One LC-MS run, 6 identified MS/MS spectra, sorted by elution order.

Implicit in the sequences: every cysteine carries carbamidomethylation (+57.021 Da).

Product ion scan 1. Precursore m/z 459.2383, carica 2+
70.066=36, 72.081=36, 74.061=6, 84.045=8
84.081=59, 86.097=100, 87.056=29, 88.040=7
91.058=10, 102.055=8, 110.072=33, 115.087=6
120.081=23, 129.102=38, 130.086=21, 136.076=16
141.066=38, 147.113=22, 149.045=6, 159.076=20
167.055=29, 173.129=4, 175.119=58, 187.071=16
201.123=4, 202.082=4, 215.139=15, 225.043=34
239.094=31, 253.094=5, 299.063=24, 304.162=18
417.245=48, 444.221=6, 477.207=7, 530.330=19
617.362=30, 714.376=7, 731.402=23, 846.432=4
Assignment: ADNSLLER [near certain, 99%]
Backbone bonds with an ion: 7 of 7; Neutral mass: 916.462 Da; Order not shown by the fragments: none
Peak assignments: 84.045 is imm E-H2O, 86.097 is imm L/I, 87.056 is imm N, 88.040 is imm D, 102.055 is imm E, 159.076 is a2, 175.119 is y1, 187.071 is b2, 304.162 is y2, 417.245 is y3, 530.330 is y4, 617.362 is y5, 714.376 is y6-NH3, 731.402 is y6, 846.432 is y7

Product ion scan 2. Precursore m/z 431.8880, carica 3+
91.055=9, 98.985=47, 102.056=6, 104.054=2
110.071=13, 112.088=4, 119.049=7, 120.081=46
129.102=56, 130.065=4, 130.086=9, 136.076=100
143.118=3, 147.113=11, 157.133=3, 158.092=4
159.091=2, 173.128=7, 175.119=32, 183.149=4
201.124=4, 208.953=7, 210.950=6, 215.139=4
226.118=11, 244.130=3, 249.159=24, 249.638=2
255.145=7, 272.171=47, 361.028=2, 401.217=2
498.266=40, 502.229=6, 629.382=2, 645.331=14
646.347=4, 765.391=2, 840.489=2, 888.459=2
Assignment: YIEDKFPEPR [near certain, 99%]
Backbone bonds with an ion: 6 of 9; Neutral mass: 1292.642 Da; Order not shown by the fragments: Y1-E3, D4-K5
Peak assignments: 102.056 is imm E, 112.088 is imm R-NH3, 120.081 is imm F, 136.076 is imm Y, 158.092 is y1-NH3, 175.119 is y1, 244.130 is internal DK, 249.159 is a2, 249.638 is y4++, 255.145 is y2-NH3, 272.171 is y2, 401.217 is y3, 498.266 is y4, 645.331 is y5, 888.459 is y7

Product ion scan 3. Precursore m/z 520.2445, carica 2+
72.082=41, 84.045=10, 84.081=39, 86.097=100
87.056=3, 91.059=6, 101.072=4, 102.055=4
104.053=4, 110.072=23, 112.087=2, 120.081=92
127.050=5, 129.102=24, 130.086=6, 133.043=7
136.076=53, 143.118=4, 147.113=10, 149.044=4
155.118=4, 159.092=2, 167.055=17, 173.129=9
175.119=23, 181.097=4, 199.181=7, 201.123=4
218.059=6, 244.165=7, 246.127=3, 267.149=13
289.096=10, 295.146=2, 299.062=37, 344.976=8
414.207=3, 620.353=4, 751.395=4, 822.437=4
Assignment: CGAMNFLAR [near certain, 98%]
Backbone bonds with an ion: 4 of 8; Neutral mass: 1038.474 Da; Order not shown by the fragments: C1-G2, N5-A8
Peak assignments: 86.097 is imm L/I, 87.056 is imm N, 104.053 is imm M, 112.087 is imm R-NH3, 120.081 is imm F, 133.043 is a1, 175.119 is y1, 218.059 is b2, 289.096 is b3, 620.353 is y5, 751.395 is y6, 822.437 is y7

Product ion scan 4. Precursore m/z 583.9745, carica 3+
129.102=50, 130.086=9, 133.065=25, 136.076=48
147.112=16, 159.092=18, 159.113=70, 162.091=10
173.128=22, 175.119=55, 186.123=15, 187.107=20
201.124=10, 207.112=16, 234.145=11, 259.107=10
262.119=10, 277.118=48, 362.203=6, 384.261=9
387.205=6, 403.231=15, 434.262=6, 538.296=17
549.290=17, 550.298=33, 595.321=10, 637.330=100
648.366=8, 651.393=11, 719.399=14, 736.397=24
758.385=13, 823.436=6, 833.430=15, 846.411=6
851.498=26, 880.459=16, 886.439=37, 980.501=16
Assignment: GKVVIGSNDGSVSFLDR [near certain, 99%]
Backbone bonds with an ion: 9 of 16; Neutral mass: 1748.902 Da; Order not shown by the fragments: G1-K2, I5-D9, L15-D16
Peak assignments: 175.119 is y1, 186.123 is b2, 384.261 is b4, 403.231 is y3, 550.298 is y4, 637.330 is y5, 736.397 is y6, 823.436 is y7, 880.459 is y8

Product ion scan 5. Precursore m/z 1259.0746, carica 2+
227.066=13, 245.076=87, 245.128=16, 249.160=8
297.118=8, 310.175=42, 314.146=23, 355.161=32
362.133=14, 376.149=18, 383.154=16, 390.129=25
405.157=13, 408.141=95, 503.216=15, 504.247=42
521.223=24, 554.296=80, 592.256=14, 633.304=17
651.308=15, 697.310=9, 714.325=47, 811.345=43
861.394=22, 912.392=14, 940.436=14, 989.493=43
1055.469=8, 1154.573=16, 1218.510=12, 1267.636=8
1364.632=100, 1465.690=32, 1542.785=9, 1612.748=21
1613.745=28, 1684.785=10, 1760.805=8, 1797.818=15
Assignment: EDYLAQNAFTPYDKFCPFYK [near certain, 99%]
Backbone bonds with an ion: 13 of 19; Neutral mass: 2516.135 Da; Order not shown by the fragments: E1-D2, N7-A8, P11-D13, P17-F18, Y19-K20
Peak assignments: 227.066 is b2-H2O, 245.076 is b2, 245.128 is internal PF, 310.175 is y2, 314.146 is internal AQN, 376.149 is internal PYD, 390.129 is b3-H2O, 405.157 is internal FCP, 408.141 is b3, 503.216 is b4-H2O, 504.247 is internal PYDK, 521.223 is b4, 554.296 is y4, 592.256 is b5, 651.308 is internal PYDKF, 714.325 is y5, 811.345 is internal PYDKFC, 861.394 is y6, 989.493 is y7, 1364.632 is y10, 1465.690 is y11, 1612.748 is y12, 1613.745 is y12 iso1, 1797.818 is y14

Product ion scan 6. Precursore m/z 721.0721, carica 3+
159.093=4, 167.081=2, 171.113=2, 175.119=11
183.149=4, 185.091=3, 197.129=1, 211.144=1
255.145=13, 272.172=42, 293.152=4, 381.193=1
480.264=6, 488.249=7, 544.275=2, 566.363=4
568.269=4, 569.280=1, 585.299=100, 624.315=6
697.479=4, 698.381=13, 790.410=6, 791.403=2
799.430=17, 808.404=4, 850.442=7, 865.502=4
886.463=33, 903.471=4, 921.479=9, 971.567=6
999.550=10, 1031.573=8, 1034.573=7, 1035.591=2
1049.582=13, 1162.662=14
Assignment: KLPPWVGSPSILSTLPSEPR [near certain, 99%]
Backbone bonds with an ion: 10 of 19; Neutral mass: 2160.194 Da; Order not shown by the fragments: K1-S8, P9-S10, S17-E18
Peak assignments: 159.093 is imm W, 167.081 is internal SP-H2O, 175.119 is y1, 183.149 is internal LP-CO, 185.091 is internal SP, 211.144 is internal LP, 255.145 is y2-NH3, 272.172 is y2, 293.152 is y5++, 381.193 is internal PPW, 488.249 is y4, 568.269 is y5-NH3, 585.299 is y5, 624.315 is internal PPWVGS, 698.381 is y6, 799.430 is y7, 865.502 is b8, 886.463 is y8, 903.471 is y17-NH3++, 999.550 is y9, 1031.573 is b10-H2O, 1049.582 is b10, 1162.662 is b11

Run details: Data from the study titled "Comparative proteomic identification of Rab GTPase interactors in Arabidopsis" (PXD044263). The sample originates from Arabidopsis thaliana. Conditions of this sample: strain: Col-0; material: roots; treatment: naphthyl acetic acid; dose: 5 µM; time: 3 days after treatment (17 days growth); medium: 0.3x Murashige and Skoog, 1% sucrose, liquid; extract: anti-GFP co-immunoprecipitation of crosslinked microsomes. Peptides were generated by digestion with trypsin. Spectra were acquired on Q Exactive.